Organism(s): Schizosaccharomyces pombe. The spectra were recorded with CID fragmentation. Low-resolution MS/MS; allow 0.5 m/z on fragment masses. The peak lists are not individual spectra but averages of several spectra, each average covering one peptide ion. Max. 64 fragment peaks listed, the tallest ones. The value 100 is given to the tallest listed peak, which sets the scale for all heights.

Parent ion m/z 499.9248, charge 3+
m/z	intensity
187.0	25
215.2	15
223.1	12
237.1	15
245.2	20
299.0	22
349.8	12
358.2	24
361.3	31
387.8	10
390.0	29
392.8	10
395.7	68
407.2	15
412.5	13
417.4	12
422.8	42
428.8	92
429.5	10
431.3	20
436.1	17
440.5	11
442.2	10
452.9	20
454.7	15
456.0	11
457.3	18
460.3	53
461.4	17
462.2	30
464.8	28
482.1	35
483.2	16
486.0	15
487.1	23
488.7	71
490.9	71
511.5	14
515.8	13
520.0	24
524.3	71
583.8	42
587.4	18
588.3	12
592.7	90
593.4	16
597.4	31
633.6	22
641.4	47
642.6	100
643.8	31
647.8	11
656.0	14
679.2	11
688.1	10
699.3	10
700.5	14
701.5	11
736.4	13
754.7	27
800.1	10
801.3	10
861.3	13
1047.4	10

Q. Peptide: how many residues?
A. A total of 12 residues.

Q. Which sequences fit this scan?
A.
1) DVVHSVYTHVWR, probability 0.99

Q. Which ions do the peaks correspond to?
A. 215.2 (b2) | 361.3 (y2) | 395.7 (y9^3) | 428.8 (y10^3) | 431.3 (y6^2) | 460.3 (y3) | 461.4 (y3 M+1) | 520.0 (b9^2) | 524.3 (y8^2) | 592.7 (y9^2) | 597.4 (y4) | 642.6 (y10^2) | 861.3 (y6) | 1047.4 (y8)

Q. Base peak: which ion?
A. The annotation at m/z 642.6 is y10^2, which stands for the last 10 residues (VHSVYTHVWR), charge 2+.

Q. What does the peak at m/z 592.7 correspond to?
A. m/z 592.7 is due to y9^2, that is, the last 9 residues (HSVYTHVWR), charge 2+.

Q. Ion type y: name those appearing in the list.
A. y2, y3, y4, y6, y8, y9 and y10.